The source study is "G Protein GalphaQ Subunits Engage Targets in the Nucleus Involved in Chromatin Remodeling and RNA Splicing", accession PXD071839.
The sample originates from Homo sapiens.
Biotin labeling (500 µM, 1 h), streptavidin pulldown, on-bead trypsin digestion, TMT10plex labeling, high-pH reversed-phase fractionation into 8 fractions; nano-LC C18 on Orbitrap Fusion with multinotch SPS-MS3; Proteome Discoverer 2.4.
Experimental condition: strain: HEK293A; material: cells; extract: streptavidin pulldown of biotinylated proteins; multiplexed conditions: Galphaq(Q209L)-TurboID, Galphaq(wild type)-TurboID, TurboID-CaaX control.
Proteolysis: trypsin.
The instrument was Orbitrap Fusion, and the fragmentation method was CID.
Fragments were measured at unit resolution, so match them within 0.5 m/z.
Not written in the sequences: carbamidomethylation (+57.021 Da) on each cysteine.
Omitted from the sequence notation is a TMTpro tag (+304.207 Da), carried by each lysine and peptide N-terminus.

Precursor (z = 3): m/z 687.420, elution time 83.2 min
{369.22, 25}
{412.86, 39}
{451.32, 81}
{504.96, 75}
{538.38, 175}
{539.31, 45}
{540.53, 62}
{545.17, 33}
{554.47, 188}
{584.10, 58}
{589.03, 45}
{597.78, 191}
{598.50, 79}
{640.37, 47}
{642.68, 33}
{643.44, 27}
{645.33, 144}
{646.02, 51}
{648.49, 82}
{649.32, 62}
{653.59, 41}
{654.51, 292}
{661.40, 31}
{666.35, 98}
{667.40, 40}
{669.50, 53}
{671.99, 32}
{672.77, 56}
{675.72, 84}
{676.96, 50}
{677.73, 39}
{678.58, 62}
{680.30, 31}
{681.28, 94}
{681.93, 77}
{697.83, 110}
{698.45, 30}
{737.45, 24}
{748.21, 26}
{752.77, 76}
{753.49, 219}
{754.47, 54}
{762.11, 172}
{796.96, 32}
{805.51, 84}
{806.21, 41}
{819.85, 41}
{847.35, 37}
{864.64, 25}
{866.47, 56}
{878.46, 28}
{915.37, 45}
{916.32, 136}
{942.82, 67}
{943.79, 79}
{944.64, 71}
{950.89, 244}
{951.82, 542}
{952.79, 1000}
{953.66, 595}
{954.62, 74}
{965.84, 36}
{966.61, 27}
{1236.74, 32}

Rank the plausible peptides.
KSPSVSLSQSK
ID confidence: high
Next best: none

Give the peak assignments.
y1	451.32
y2	538.38
y2 isotope	539.31
b5++	554.47
b6++	597.78
b7-H2O++	645.33
y3-H2O	648.49
b7++	654.51
y3	666.35
y3 isotope	667.40
b8++	697.83
b1	737.45
y4	753.49
y4 isotope	754.47
b9++	762.11
b10++	805.51
y5	866.47
y9	1236.74

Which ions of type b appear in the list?
b1, b5, b6, b7, b8, b9 and b10.

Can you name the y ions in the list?
y1, y2, y3, y4, y5 and y9.

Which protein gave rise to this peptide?
Centrosome-associated protein 350 (CEP350, Q5VT06), residues 1501 to 1511.